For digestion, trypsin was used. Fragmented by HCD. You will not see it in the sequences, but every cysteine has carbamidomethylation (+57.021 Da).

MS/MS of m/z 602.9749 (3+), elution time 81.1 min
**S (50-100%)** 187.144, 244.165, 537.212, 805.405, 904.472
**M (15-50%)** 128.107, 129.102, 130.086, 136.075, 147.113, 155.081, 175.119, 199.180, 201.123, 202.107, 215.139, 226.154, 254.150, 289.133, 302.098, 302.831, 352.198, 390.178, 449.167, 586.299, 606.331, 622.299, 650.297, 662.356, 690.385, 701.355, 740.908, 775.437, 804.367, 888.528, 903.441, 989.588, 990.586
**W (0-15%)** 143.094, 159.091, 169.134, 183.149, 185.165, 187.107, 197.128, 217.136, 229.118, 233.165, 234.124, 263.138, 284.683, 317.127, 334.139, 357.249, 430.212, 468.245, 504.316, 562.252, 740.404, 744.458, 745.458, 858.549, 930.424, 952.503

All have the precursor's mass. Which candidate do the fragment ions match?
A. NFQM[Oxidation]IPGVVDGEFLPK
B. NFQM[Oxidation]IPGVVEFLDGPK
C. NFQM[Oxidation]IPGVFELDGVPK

NFQM[Oxidation]IPGVVDGEFLPK (A). In terms of matched b and y ions, the counts are 12 for A, 9 for B and 8 for C.

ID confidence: 0.99
Annotation:
ion	m/z
y1	147.113
y2	244.165
y3	357.249
y4	504.316
y6	690.385
y7	805.405
y8	904.472
b3	390.178
b4	537.212
b5	650.297
b7	804.367
b8	903.441
y1-H2O	129.102
y1-NH3	130.086
y2-H2O	226.154
b5-CH4SO	586.299
a2	234.124
a5	622.299
internal-PGV	254.150
internal-DGE	302.098
internal-GEF	334.139
internal-DGEF	449.167
internal-PGVVD	468.245